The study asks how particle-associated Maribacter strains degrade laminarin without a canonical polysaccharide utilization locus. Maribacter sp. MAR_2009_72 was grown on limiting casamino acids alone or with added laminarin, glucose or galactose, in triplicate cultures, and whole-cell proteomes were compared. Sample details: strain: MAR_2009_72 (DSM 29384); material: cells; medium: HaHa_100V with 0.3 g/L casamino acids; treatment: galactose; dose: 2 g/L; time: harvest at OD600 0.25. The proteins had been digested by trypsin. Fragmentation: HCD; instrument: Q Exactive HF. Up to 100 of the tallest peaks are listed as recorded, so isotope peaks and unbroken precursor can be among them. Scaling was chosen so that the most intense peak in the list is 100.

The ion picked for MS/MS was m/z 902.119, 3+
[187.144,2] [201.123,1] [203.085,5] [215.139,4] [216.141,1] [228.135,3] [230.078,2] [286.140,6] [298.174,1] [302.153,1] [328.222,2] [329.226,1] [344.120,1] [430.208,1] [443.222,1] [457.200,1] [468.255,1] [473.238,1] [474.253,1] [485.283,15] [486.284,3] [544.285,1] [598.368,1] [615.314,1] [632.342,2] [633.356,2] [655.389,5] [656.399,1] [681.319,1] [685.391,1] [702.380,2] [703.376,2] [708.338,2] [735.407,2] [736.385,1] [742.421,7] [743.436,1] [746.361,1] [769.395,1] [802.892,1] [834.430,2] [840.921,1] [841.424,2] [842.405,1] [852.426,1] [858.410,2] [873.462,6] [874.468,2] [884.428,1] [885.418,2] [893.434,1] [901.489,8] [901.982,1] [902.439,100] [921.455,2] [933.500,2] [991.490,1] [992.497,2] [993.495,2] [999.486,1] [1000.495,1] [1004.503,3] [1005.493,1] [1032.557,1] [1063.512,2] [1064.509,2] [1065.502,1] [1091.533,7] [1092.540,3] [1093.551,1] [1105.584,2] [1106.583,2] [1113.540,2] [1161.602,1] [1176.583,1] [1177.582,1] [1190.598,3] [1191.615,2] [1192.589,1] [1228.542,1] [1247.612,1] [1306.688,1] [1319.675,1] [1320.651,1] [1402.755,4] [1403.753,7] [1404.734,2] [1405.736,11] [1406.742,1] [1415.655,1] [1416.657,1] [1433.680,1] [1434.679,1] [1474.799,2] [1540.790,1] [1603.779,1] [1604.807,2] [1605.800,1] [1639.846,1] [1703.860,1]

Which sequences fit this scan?
LNKETVSEDNVADVVSMMSGIPVNR - near certain, 99%

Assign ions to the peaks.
[(228.135, "b2+"), (286.140, "VAD internal"), (473.238, "NKET internal"), (485.283, "y4+"), (486.284, "y4+ isotope"), (598.368, "y5+"), (655.389, "y6+"), (685.391, "b6+"), (708.338, "b13++"), (742.421, "y7+"), (842.405, "b16-NH3++"), (873.462, "y8+"), (874.468, "y8+ isotope"), (884.428, "b8-NH3+"), (893.434, "y17-H2O++"), (1004.503, "y9+"), (1091.533, "y10+"), (1092.540, "y10+ isotope"), (1093.551, "y10+ 2nd isotope"), (1190.598, "y11+"), (1415.655, "b13+"), (1416.657, "b13+ isotope")]

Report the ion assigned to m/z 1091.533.
The peak at m/z 1091.533 belongs to y10+, i.e. the last 10 residues (SMMSGIPVNR), charge 1+.

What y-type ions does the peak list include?
y4, y5, y6, y7, y8, y9, y10 and y11.

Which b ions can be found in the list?
b2, b6 and b13.

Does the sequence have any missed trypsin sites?
The chain stayed uncut after K3, which makes 1.